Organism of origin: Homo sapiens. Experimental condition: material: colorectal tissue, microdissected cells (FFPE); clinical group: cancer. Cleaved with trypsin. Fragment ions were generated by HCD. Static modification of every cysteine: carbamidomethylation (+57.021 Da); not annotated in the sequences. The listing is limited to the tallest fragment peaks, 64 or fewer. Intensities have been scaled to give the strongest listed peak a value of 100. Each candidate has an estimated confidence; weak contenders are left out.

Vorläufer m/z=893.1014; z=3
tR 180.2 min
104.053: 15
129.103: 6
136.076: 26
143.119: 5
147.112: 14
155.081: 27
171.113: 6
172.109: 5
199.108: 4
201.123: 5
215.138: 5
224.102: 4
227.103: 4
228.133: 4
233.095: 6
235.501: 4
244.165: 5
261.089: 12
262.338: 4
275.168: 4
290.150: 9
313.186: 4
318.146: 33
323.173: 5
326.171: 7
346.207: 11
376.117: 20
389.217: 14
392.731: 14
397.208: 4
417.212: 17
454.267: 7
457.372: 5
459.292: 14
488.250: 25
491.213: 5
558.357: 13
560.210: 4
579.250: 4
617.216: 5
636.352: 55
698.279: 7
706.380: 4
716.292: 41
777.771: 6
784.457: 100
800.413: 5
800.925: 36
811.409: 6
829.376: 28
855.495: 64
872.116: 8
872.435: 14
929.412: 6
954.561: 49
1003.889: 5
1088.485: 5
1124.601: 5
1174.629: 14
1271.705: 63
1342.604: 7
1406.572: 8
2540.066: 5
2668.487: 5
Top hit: MEDPGSVLSTACGTPGYVAPEVLAQK, probability 99%
PTMs: only the fixed ones
Formula: C115H185N29O40S2
Theoretical neutral mass: 2676.2775 Da
Intensity explained: 82%
Cleavages seen: 16 of 25
Protein match: Calcium/calmodulin-dependent protein kinase type 1 (CAMK1, Q14012)
Residues: 168-193
Taxon: Homo sapiens
Observed mass: 2676.282 Da
Residues whose order the peaks leave open: M1-E2, P4-S6, S9-A11, C12-T14, G16-Y17, P20-E21
Peak annotations: imm. M = 104.053; y(1)-H2O+ = 129.103; imm. Y = 136.076; int VA-CO = 143.119; y(1)+ = 147.112; int PG = 155.081; int VA = 171.113; int TP = 199.108; int LS = 201.123; int PE = 227.103; a(2)+ = 233.095; b(2)+ = 261.089; y(2)+ = 275.168; int LAQ = 313.186; int PGY = 318.146; int PEV = 326.171; y(3)+ = 346.207; b(3)+ = 376.117; y(7)++ = 392.731; int VAPE = 397.208; int PGYV = 417.212; int PGSVL = 454.267; y(4)+ = 459.292; int PGYVA = 488.250; y(5)+ = 558.357; b(6)+ = 617.216; y(12)++ = 636.352; b(7)-H2O+ = 698.279; y(14)-H2O++ = 706.380; b(7)+ = 716.292; y(7)+ = 784.457; b(8)+ = 829.376; y(8)+ = 855.495; y(17)-H2O++ = 872.435; y(9)+ = 954.561; b(11)+ = 1088.485; y(11)+ = 1174.629; y(12)+ = 1271.705; b(14)+ = 1406.572